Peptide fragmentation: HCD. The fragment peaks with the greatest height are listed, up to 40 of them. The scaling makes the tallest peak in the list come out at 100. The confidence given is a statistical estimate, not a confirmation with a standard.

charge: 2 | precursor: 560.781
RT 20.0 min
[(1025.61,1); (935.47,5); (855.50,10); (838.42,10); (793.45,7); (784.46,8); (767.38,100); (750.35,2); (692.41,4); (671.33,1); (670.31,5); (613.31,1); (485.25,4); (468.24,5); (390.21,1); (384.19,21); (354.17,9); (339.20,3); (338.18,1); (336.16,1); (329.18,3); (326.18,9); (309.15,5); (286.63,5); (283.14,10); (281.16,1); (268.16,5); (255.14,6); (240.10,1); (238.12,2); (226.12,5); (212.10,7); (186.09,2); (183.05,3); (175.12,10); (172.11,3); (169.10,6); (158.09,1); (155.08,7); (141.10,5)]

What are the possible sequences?
1. AGGPAPGQFYR | confident

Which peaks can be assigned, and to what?
y6	767.38
y6++	384.19
y1	175.12
y7	838.42
b4	283.14
a5	326.18
b5	354.17
internal-GP	155.08
internal-GGP	212.10
a4	255.14
internal-PA	169.10
y8	935.47
y8++	468.24
internal-PA-CO	141.10
internal-GPA	226.12
y3	485.25
y6-NH3	750.35
b3	186.09
y2	338.18
y4	613.31
a3	158.09
b5-H2O	336.16

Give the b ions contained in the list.
b3, b4 and b5.